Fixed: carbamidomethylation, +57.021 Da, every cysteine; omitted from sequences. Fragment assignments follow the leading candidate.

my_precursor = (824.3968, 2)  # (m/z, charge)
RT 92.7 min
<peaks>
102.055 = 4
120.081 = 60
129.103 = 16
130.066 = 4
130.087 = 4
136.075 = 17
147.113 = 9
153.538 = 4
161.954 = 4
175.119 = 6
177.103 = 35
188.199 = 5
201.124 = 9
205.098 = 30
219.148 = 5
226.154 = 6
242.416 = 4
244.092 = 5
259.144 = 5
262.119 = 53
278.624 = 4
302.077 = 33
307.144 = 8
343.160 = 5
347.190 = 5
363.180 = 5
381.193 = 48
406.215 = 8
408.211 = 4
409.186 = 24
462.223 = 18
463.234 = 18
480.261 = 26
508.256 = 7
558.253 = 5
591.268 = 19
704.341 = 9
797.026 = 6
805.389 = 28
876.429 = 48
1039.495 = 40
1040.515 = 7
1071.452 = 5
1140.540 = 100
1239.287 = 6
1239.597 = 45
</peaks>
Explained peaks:
* 147.11 = y(1) +K
* 347.19 = y(3) +AE
* 462.22 = y(4) +D
* 591.27 = y(5) +E
* 704.34 = y(6) +I
* 805.39 = y(7) +T
* 876.43 = y(8) +A
* 1039.50 = y(9) +Y
* 1140.54 = y(10) +T
* 1239.60 = y(11) +V
* 205.10 = b(2) +GF
* 262.12 = b(3) +G
* 409.19 = b(4) +F
* 508.26 = b(5) +V
* 129.10 = y(1)-H2O
* 130.09 = y(1)-NH3
* 177.10 = a(2)
* 381.19 = a(4)
* 480.26 = a(5)
* 201.12 = VT internal
* 102.06 = imm E
* 120.08 = imm F
* 136.08 = imm Y
Hits:
1) GFGFVTYATIEDAEK (confident, 99%)
Modified residues: none | Calculated monoisotopic mass: 1646.7828 Da | Mass error: -2.3 ppm | Explained intensity: 80% | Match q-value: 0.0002 | Observed mass: 1646.779 Da

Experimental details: Species: Arabidopsis thaliana. Sample details: strain: Columbia-0; genotype: wild type. Proteins were digested with trypsin. Instrument and fragmentation method: Q Exactive HF, HCD.